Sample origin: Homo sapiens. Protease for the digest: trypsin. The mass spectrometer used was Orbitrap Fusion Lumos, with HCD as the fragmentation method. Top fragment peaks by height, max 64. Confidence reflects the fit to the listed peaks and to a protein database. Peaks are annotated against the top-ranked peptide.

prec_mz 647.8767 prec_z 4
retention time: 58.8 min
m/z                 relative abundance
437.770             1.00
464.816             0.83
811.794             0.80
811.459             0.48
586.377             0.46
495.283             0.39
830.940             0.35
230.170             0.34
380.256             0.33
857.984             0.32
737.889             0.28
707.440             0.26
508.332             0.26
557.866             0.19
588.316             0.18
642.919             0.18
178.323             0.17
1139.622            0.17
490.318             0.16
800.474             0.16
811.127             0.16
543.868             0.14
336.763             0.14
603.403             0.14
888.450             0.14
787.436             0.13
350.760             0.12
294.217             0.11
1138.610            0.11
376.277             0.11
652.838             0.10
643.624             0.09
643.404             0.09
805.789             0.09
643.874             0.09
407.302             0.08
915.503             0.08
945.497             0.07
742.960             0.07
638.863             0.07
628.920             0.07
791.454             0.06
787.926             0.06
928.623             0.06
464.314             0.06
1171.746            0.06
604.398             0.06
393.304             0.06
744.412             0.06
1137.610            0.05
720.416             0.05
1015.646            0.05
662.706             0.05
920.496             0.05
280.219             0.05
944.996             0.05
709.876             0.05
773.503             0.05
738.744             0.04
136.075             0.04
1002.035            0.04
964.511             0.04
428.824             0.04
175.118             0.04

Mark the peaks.
230.170  intact tag
294.217  b1^2
350.760  b2^2
376.277  y1
380.256  y4^2
407.302  b3^2
437.770  y5^2
464.816  b4^2
490.318  y2
495.283  y6^2
508.332  b5^2
557.866  b6^2
586.377  b7^2
588.316  y8^2
603.403  y3
642.919  b8^2
643.624  prec-17^4
643.874  prec-17^4 M+1
652.838  y9^2
662.706  b14^3
707.440  b9^2
737.889  y11^2
742.960  b10^2
800.474  b11^2
830.940  y13^2
857.984  b12^2
888.450  y14^2
915.503  b13^2
928.623  b4
944.996  y15^2
945.497  y15^2 M+1
1171.746  b7

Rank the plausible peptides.
(+229.16)-K(+229.16)ILDSVGIEADDDRLNK(+229.16) - 99%

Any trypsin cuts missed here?
2: after K1 and R14.

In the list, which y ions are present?
y1, y2, y3, y4, y5, y6, y8, y9, y11, y13, y14 and y15.

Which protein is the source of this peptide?
Large ribosomal subunit protein P2 (RPLP2, P05387), residues 25 to 41.

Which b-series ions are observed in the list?
b1, b2, b3, b4, b5, b6, b7, b8, b9, b10, b11, b12, b13 and b14.